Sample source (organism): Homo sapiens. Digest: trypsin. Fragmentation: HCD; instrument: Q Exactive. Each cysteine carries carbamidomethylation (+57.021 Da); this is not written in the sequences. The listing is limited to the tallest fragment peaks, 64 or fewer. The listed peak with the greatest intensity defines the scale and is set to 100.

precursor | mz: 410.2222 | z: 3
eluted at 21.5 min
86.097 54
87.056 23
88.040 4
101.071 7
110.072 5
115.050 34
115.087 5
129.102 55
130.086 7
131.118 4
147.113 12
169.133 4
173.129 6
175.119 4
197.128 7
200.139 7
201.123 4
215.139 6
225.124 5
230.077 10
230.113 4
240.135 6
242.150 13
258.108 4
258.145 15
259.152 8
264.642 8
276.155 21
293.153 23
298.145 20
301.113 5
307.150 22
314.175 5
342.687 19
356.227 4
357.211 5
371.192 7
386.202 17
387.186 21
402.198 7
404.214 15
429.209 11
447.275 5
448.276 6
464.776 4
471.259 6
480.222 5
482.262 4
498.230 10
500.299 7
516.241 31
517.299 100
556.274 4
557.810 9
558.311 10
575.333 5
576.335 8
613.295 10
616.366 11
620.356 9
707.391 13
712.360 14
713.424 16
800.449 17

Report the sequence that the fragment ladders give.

The precursor ion at m/z 410.2222 carries charge 3+, so its neutral mass is 1227.645 Da.

Stepping through the y ions from the C-terminus, beginning from water plus a proton (19.018):
y1 147.113: +128.095 = K
y2 276.155: +129.042 = E
y3 404.214: +128.059 = Q
y4 517.299: +113.085 = L/I
y5 616.366: +99.067 = V
y6 713.424: +97.058 = P
y7 800.449: +87.025 = S
From the final y ion to the whole peptide (MH+): 428.20 = unidentified residues

b ions: N-terminus first, starting mass one proton (1.007):
b ion 115.050: +114.043 = tentatively N, or G + G
b ion 230.077: +115.027 = D
b ion 301.113: +71.036 = A
b ion 429.209: +128.096 = K
b ion 516.241: +87.032 = S
b ion 613.295: +97.054 = P
b ion 712.360: +99.065 = V

Reading, N- to C-terminus: [gap 114.043]DAKSPVLQEK (unresolved stretches are given as masses). Any L could be I.

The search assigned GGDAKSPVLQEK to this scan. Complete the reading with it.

- GG: calculated 114.043, observed 114.043
Total: 1227.646 Da calculated, 1227.645 Da from the precursor.

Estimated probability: 0.99
Peak assignments: 147.113 is y1 | 276.155 is y2 | 404.214 is y3 | 517.299 is y4 | 259.152 is y4++ | 616.366 is y5 | 713.424 is y6 | 357.211 is y6++ | 800.449 is y7 | 464.776 is y8++ | 500.299 is y9++ | 557.810 is y10++ | 115.050 is b2 | 230.077 is b3 | 301.113 is b4 | 429.209 is b5 | 516.241 is b6 | 613.295 is b7 | 307.150 is b7++ | 712.360 is b8 | 129.102 is y1-H2O | 130.086 is y1-NH3 | 258.145 is y2-H2O | 386.202 is y3-H2O | 387.186 is y3-NH3 | 498.230 is b6-H2O | 298.145 is b7-H2O++ | 87.056 is a2 | 169.133 is int(PV-CO) | 197.128 is int(PV) | 200.139 is int(AK) | 230.113 is int(QE-CO) | 242.150 is int(LQ) | 258.108 is int(QE) | 371.192 is int(LQE) | 402.198 is int(DAKS) | 86.097 is imm. L/I | 88.040 is imm. D | 101.071 is imm. Q | 558.311 is y10++ M+1